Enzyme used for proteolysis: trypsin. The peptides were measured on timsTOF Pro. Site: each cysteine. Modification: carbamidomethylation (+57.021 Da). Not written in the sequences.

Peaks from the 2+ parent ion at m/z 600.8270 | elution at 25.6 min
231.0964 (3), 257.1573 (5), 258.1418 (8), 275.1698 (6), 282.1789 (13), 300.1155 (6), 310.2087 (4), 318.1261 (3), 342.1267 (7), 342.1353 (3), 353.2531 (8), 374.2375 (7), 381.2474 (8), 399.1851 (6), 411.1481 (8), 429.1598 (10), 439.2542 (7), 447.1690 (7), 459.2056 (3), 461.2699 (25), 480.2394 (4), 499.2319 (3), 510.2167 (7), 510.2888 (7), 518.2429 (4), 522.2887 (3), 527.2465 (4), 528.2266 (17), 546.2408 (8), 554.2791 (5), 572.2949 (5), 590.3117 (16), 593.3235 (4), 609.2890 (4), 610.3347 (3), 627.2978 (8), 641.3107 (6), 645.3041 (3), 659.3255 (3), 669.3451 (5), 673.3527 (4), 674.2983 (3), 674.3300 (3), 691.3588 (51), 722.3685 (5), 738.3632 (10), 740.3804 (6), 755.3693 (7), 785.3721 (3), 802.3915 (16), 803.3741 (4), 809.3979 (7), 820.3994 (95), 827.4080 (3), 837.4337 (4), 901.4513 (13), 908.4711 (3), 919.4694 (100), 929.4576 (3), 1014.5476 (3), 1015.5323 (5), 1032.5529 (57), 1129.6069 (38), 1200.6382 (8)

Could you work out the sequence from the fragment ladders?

Precursor m/z 600.8270 at 2+ works out to 1199.639 Da neutral mass.

y ions, from the C-terminus, starting at water plus a proton (19.018):
y2 275.1698: +256.1520 = maybe K + Q; order not shown
y3 374.2375: +99.0677 = V
y4 461.2699: +87.0324 = S
y5 590.3117: +129.0418 = E
y6 691.3588: +101.0471 = T
y7 820.3994: +129.0406 = E
y8 919.4694: +99.0700 = V
y9 1032.5529: +113.0835 = L/I
y10 1129.6069: +97.0540 = P
The whole peptide (MH+) lies 71.04 above the last y ion, matching A

Beginning at a proton (1.007), read the b ions from the N-terminus:
b(n) 282.1789: +281.1716 = residues not identified by this step
b(n) 381.2474: +99.0685 = V
b(n) 510.2888: +129.0414 = E
b(n) 740.3804: +230.0916 = maybe E + T, or M + V; order not shown
b(n) 827.4080: +87.0276 = S
Remainder from the last b ion to MH+ minus water: 355.23 = residues not identified by this step

Reading, N- to C-terminus: APLVETESV[256.1520 Da] (unresolved stretches are given as masses). L stands for leucine or isoleucine, which have the same mass.

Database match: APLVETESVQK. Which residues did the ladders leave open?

256.1520 = QK (calculated 256.154)
The peptide's calculated mass is 1199.640 Da.

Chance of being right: 99%
Labelled peaks: 231.0964 = internal-ET | 257.1573 = y2-H2O | 258.1418 = y2-NH3 | 275.1698 = y2 | 282.1789 = b3 | 300.1155 = internal-TES-H2O | 310.2087 = internal-PLV | 318.1261 = internal-TES | 353.2531 = a4 | 374.2375 = y3 | 381.2474 = b4 | 439.2542 = internal-PLVE | 447.1690 = internal-ETES | 459.2056 = internal-VETE | 461.2699 = y4 | 510.2888 = b5 | 572.2949 = y5-H2O | 590.3117 = y5 | 593.3235 = b6-H2O | 669.3451 = internal-PLVETE | 673.3527 = y6-H2O | 674.3300 = y6-NH3 | 691.3588 = y6 | 722.3685 = b7-H2O | 740.3804 = b7 | 802.3915 = y7-H2O | 803.3741 = y7-NH3 | 809.3979 = b8-H2O | 820.3994 = y7 | 827.4080 = b8 | 901.4513 = y8-H2O | 908.4711 = b9-H2O | 919.4694 = y8 | 1014.5476 = y9-H2O | 1015.5323 = y9-NH3 | 1032.5529 = y9 | 1129.6069 = y10 | 1200.6382 = p